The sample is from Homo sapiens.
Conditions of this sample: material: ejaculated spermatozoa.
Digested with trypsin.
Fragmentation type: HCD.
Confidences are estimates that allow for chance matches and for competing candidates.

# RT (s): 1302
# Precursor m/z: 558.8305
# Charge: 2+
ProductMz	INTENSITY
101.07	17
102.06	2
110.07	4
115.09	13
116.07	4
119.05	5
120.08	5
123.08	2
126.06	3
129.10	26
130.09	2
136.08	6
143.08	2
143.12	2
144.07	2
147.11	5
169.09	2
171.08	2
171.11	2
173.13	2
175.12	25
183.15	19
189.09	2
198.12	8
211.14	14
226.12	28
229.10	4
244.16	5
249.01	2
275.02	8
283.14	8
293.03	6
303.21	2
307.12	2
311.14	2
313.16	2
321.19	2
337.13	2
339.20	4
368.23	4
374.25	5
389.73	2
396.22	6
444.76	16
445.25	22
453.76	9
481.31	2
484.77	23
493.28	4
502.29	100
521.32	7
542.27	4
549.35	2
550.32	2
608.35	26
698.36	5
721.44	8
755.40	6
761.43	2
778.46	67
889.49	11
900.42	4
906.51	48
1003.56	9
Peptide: LPQGLSFAKR
Reliability: 99%
Mods: none
Chemical formula: C51H85N15O13
Theoretical neutral mass: 1115.6451 Da
Bond coverage: 9 of 9
From protein: Acrosin (ACR, P10323)
Position in protein: 378-387
Fragment ions:
  101.07 Q immonium
  120.08 F immonium
  143.12 int. GL-CO
  171.11 int. GL
  175.12 y1
  183.15 a2
  198.12 int. PQ-CO
  211.14 b2
  226.12 int. PQ
  283.14 int. PQG
  303.21 y2
  321.19 b3-H2O
  339.20 b3
  368.23 a4
  374.25 y3
  389.73 y7++
  396.22 b4
  444.76 y8-H2O++
  445.25 y8-NH3++
  453.76 y8++
  493.28 y9-H2O++
  502.29 y9++
  521.32 y4
  550.32 parent-NH3++
  608.35 y5
  721.44 y6
  761.43 y7-NH3
  778.46 y7
  889.49 y8-NH3
  906.51 y8
  1003.56 y9